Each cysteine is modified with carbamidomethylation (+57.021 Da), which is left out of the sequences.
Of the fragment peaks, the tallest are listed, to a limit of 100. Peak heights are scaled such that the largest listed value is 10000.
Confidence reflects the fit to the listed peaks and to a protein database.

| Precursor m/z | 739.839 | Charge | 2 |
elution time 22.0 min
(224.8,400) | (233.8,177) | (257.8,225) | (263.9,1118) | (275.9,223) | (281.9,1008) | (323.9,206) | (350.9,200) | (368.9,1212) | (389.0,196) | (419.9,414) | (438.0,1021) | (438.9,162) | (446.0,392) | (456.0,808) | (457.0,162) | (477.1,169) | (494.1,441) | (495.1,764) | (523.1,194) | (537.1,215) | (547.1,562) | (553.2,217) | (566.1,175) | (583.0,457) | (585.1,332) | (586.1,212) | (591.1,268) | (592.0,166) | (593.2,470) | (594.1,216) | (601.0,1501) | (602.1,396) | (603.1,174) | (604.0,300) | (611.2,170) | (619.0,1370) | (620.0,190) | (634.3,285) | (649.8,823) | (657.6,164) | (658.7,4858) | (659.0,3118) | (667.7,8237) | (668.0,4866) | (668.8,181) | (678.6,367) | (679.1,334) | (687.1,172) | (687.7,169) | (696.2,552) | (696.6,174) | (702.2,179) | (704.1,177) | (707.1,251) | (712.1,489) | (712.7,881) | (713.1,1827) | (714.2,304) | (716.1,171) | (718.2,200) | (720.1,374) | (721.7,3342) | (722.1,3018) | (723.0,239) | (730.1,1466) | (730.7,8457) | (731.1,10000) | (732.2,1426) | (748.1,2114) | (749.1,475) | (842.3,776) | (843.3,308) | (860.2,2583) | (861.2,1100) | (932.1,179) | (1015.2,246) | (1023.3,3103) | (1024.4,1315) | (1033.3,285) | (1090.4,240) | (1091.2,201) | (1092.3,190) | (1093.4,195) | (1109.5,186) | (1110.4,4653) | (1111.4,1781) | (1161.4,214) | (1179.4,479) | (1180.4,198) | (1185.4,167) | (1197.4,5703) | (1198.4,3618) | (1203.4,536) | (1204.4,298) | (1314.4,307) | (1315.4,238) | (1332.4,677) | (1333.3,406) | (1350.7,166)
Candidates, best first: {"SGHSSYEPSTGLEK": 0.99}
Chemical formula: C62H95N17O25
Matched intensity: 64%
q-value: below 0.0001
Measured neutral mass: 1477.663 Da
Residues the ladder does not order: none
Annotation:
* 730.7 = p-H2O 2+
* 667.7 = y(12) 2+
* 1197.4 = y(11)
* 658.7 = y(12)-H2O 2+
* 1110.4 = y(10)
* 1198.4 = y(11) M+1
* 1023.3 = y(9)
* 860.2 = y(8)
* 748.1 = b(7)
* 713.1 = y(7)-H2O
* 1111.4 = y(10) M+1
* 601.0 = b(6)-H2O
* 730.1 = b(7)-H2O
* 619.0 = b(6)
* 1024.4 = y(9) M+1
* 368.9 = b(4)
* 263.9 = b(3)-H2O
* 861.2 = y(8) M+1
* 438.0 = b(5)-H2O
* 281.9 = b(3)
* 456.0 = b(5)
* 842.3 = y(8)-H2O
* 1332.4 = b(13)
* 547.1 = y(5)
* 696.2 = y(13) 2+
* 1203.4 = b(12)
* 1179.4 = y(11)-H2O
* 749.1 = b(7) M+1
* 1333.3 = b(13) M+1
* 602.1 = b(6)-H2O M+1
* 446.0 = y(4)
* 720.1 = a(7)
* 1314.4 = b(13)-H2O
* 1204.4 = b(12) M+1
* 1033.3 = b(10)
* 634.3 = y(6)
* 591.1 = a(6)
* 1015.2 = b(10)-H2O
* 1090.4 = b(11)
* 1315.4 = b(13)-H2O M+1
* 275.9 = y(2)
* 1091.2 = b(11) M+1
* 350.9 = b(4)-H2O
* 389.0 = y(3)
* 620.0 = b(6) M+1
* 1185.4 = b(12)-H2O
* 438.9 = b(5)-H2O M+1
* 457.0 = b(5) M+1

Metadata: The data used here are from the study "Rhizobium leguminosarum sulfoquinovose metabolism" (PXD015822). The sample comes from Rhizobium cf. leguminosarum. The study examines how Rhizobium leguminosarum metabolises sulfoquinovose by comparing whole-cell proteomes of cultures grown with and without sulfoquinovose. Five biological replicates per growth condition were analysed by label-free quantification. The sample: material: whole cell lysate; treatment: sulfoquinovose. The peptides result from digestion with trypsin. Run on LTQ Orbitrap Elite, fragmented with CID. The fragment scans are low resolution (about ±0.5 m/z).